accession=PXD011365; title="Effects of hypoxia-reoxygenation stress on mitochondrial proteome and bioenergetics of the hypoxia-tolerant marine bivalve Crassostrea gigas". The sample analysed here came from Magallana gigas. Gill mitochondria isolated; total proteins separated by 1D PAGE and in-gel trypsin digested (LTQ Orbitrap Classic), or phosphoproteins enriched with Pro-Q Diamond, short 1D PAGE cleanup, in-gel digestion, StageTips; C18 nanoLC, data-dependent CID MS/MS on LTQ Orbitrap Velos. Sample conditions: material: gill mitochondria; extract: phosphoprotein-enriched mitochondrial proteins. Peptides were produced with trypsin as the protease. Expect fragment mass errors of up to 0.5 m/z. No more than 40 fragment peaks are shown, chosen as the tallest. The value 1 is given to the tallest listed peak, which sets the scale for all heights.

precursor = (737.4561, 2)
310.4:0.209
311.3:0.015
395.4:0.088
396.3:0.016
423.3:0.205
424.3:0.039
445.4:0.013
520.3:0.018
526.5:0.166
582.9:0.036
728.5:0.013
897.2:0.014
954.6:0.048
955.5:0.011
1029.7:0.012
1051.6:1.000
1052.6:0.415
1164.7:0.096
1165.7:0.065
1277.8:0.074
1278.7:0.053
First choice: PVILPPEVAIGALGK, probability 90%
Theoretical neutral mass: 1472.8967 Da
Explained intensity: 98%
Backbone bonds with an ion: 5 of 14
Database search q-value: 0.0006
Observed mass: 1472.898 Da
Order not shown by the fragments: P1-V2, P6-I10, G11-K15
Labelled peaks: 1051.6 = y(11); 1052.6 = y(11) M+1; 310.4 = b(3); 423.3 = b(4); 526.5 = y(11)(2+); 1164.7 = y(12); 395.4 = a(4); 1277.8 = y(13); 1165.7 = y(12) M+1; 1278.7 = y(13) M+1; 954.6 = y(10); 424.3 = b(4) M+1; 582.9 = y(12)(2+); 520.3 = b(5); 445.4 = y(5); 1029.7 = b(10); 955.5 = y(10) M+1